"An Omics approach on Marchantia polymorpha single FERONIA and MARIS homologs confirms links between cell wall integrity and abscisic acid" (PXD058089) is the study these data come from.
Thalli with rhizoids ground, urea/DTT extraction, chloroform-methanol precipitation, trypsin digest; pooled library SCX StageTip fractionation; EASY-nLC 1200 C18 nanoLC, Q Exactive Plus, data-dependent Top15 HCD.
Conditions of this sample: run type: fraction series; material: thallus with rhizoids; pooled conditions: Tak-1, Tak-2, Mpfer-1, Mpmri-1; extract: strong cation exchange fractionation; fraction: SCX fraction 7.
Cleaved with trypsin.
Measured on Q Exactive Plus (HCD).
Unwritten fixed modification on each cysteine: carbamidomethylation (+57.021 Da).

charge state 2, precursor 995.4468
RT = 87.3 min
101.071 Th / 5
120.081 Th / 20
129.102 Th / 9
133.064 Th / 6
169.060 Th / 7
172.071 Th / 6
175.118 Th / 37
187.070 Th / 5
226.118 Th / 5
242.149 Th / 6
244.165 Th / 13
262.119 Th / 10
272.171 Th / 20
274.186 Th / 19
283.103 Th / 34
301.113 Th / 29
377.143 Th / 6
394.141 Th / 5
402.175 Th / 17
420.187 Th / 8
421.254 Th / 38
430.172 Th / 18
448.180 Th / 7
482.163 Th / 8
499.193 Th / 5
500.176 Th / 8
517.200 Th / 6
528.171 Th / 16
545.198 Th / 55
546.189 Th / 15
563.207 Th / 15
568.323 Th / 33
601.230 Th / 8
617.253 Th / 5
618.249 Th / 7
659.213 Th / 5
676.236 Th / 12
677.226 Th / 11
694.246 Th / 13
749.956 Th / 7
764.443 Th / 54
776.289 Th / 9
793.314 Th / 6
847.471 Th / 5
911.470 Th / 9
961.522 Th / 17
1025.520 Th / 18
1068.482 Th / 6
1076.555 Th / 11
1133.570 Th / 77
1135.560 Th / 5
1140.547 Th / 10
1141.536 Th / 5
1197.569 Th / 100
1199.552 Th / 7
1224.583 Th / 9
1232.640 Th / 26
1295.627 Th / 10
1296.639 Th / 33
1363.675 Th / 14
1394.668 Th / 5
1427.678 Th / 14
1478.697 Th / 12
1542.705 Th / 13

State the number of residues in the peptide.
It contains 17 residues.

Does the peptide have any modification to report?
Yes. Modification(s): deamidation on N9 and oxidation on M11.

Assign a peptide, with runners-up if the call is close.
{"EGNFDMVGN(deam)NM(ox)PVFFVR": "almost certain"}

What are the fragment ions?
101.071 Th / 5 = ?
120.081 Th / 20 = imm. F
129.102 Th / 9 = ?
133.064 Th / 6 = ?
169.060 Th / 7 = b2-18
172.071 Th / 6 = int. GN
175.118 Th / 37 = y1
187.070 Th / 5 = b2
226.118 Th / 5 = ?
242.149 Th / 6 = ?
244.165 Th / 13 = ?
262.119 Th / 10 = int. NF
272.171 Th / 20 = ?
274.186 Th / 19 = y2
283.103 Th / 34 = b3-18
301.113 Th / 29 = b3
377.143 Th / 6 = int. NFD
394.141 Th / 5 = int. FDM
402.175 Th / 17 = ?
420.187 Th / 8 = a4
421.254 Th / 38 = y3
430.172 Th / 18 = b4-18
448.180 Th / 7 = b4
482.163 Th / 8 = ?
499.193 Th / 5 = ?
500.176 Th / 8 = ?
517.200 Th / 6 = ?
528.171 Th / 16 = ?
545.198 Th / 55 = b5-18
546.189 Th / 15 = ?
563.207 Th / 15 = b5
568.323 Th / 33 = y4
601.230 Th / 8 = ?
617.253 Th / 5 = ?
618.249 Th / 7 = ?
659.213 Th / 5 = ?
676.236 Th / 12 = b6-18
677.226 Th / 11 = b6-17
694.246 Th / 13 = b6
749.956 Th / 7 = ?
764.443 Th / 54 = y6
776.289 Th / 9 = b7-17
793.314 Th / 6 = b7
847.471 Th / 5 = ?
911.470 Th / 9 = y7
961.522 Th / 17 = y8-64
1025.520 Th / 18 = y8
1068.482 Th / 6 = ?
1076.555 Th / 11 = y9-64
1133.570 Th / 77 = y10-64
1135.560 Th / 5 = ?
1140.547 Th / 10 = y9
1141.536 Th / 5 = ?
1197.569 Th / 100 = y10
1199.552 Th / 7 = ?
1224.583 Th / 9 = ?
1232.640 Th / 26 = y11-64
1295.627 Th / 10 = ?
1296.639 Th / 33 = y11
1363.675 Th / 14 = y12-64
1394.668 Th / 5 = ?
1427.678 Th / 14 = y12
1478.697 Th / 12 = y13-64
1542.705 Th / 13 = y13

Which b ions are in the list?
b2, b3, b4, b5, b6 and b7.

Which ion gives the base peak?
The annotation at m/z 1197.569 is y10, which stands for the last 10 residues (GNNMPVFFVR), charge 1+.